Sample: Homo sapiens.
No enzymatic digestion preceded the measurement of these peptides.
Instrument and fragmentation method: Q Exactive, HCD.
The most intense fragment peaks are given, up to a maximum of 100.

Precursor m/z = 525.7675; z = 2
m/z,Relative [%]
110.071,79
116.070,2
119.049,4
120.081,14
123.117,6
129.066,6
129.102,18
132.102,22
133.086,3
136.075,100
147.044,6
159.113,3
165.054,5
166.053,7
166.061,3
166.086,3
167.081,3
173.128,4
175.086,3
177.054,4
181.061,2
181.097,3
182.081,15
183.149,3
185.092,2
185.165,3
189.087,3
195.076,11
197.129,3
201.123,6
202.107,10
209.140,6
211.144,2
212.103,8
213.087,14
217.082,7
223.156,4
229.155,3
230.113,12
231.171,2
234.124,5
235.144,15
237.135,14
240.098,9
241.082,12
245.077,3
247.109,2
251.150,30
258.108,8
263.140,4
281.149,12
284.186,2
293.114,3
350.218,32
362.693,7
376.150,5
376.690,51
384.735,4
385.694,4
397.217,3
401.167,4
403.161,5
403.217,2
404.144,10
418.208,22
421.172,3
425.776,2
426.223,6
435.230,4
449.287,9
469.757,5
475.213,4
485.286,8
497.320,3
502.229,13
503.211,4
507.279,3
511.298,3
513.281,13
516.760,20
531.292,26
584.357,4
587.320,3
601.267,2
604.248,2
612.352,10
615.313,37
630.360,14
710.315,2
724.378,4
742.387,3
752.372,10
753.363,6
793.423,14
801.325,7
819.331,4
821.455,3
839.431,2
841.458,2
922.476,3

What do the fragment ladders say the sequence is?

Precursor: m/z 525.7675; charge: 2+; neutral mass: 1049.520 Da.

For the y series, read from the C-terminus and start from water plus a proton (19.018):
y1 182.081: +163.063 = Y
y2 281.149: +99.068 = V
y3 418.208: +137.059 = H
y4 531.292: +113.084 = L/I
y5 630.360: +99.068 = V
y6 793.423: +163.063 = Y
The whole peptide (MH+) lies 257.10 above the last y ion, matching a gap that could be A + W, or E + Q

b ions read from the N-terminal end; the starting point is a proton (1.007):
b2 258.108: +257.101 = a gap that could be A + W, or E + Q
b3 421.172: +163.064 = Y

From these steps alone: [gap 257.101]YVLHVY. Any L could be I.

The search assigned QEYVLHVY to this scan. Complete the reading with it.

The gap of 257.101 is QE, calculated 257.101.
Peptide mass: 1049.518 Da (calculated).

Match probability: 99%
Peaks accounted for: 182.081 [y1 +Y], 281.149 [y2 +V], 418.208 [y3 +H], 531.292 [y4 +L], 630.360 [y5 +V], 793.423 [y6 +Y], 397.217 [y6 2+], 258.108 [b2 +QE], 421.172 [b3 +Y], 385.694 [b6 2+ +VLH], 435.230 [b7 2+ +V], 263.140 [y2-H2O], 513.281 [y4-H2O], 240.098 [b2-H2O], 241.082 [b2-NH3], 403.161 [b3-H2O], 404.144 [b3-NH3], 502.229 [b4-H2O], 503.211 [b4-NH3], 615.313 [b5-H2O], 752.372 [b6-H2O], 753.363 [b6-NH3], 376.690 [b6-H2O 2+], 426.223 [b7-H2O 2+], 230.113 [a2], 516.760 [parent-H2O 2+], 209.140 [internal-HV-CO], 223.156 [internal-LH-CO], 237.135 [internal-HV], 251.150 [internal-LH], 293.114 [internal-EY], 350.218 [internal-VLH], 449.287 [internal-VLHV], 110.071 [immonium H], 136.075 [immonium Y]